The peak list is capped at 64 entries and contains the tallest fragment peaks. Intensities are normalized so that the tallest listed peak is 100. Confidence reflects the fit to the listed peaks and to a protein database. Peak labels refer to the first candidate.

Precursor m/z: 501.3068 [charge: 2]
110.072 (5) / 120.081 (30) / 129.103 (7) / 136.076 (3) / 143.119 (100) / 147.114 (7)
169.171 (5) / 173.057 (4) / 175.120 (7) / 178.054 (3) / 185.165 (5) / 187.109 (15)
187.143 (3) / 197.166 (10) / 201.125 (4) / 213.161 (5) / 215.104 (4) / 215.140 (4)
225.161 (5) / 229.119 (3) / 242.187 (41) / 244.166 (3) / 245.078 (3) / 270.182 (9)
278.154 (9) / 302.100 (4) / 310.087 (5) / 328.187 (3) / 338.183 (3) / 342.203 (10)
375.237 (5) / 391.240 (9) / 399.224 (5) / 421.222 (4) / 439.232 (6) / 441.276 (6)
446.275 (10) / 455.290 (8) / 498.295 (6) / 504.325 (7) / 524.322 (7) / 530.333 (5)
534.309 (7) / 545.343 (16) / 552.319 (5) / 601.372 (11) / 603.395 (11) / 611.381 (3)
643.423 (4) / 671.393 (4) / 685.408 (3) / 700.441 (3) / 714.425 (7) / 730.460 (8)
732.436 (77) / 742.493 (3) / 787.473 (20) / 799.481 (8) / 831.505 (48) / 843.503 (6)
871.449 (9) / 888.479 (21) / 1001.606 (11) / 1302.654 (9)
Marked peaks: 143.119 (a1) | 732.436 (y6) | 831.505 (y7) | 242.187 (a2) | 1001.606 (precursor) | 603.395 (y5) | 342.203 (internal EVL) | 391.240 (y3) | 278.154 (y2) | 270.182 (b2) | 455.290 (internal EVLL) | 147.114 (y1) | 714.425 (y6-H2O) | 129.103 (y1-H2O) | 504.325 (y4) | 498.295 (b4) | 441.276 (internal VEVL) | 213.161 (internal VL) | 399.224 (b3) | 185.165 (internal VL-CO) | 201.125 (internal VE-CO) | 229.119 (internal VE) | 328.187 (internal VEV) | 611.381 (b5)
Proposed peptide: [+57.0215]-IVEVLLMK
How sure: 0.85
Precursor mass error: -0.0 ppm; Explained intensity: 58%; Cleavages seen: 7 of 7; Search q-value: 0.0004; Precursor neutral mass: 1000.599 Da

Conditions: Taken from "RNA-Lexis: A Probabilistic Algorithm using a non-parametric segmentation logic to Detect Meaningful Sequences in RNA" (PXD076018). This one is from Homo sapiens. Digestion: trypsin. Recorded on Orbitrap Exploris 480. Fragment m/z values are singly charged equivalents where a charge could be assigned, and as recorded otherwise.